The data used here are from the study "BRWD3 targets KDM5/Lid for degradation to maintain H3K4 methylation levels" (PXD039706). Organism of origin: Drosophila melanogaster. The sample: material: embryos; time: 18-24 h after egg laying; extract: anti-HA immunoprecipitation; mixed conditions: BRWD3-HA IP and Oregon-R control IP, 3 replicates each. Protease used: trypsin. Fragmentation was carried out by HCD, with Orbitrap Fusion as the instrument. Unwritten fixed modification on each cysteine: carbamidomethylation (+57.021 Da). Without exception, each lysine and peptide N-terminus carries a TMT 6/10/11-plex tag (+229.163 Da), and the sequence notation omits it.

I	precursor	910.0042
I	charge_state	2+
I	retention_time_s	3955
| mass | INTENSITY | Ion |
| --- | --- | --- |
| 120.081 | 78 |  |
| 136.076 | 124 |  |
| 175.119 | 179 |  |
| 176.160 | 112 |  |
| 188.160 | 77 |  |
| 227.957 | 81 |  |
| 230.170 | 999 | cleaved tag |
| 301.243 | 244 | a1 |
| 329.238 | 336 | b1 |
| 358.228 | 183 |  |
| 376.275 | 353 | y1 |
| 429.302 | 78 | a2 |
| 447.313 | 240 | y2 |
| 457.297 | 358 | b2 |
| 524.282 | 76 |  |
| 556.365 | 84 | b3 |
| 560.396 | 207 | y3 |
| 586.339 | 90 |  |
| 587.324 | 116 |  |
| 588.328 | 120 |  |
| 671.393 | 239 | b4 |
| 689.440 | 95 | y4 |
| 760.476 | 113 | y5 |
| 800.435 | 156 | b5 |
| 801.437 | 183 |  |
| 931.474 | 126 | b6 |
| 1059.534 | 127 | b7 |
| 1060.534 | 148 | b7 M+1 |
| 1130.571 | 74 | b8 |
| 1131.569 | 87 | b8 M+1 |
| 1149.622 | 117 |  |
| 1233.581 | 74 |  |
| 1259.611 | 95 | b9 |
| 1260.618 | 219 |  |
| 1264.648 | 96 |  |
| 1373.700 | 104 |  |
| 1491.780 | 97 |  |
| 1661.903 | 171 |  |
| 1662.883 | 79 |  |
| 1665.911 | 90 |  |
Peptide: VQVDEMQAQ[+0.9840]LAK (0.99)
Mods: deamidation on Q9
Elemental formula: C73[13C]8H137N17[15N]2O25S
Monoisotopic mass: 1817.9963 Da
Error: -1.3 ppm
Bond coverage: 11 of 11
Neutral mass: 1817.994 Da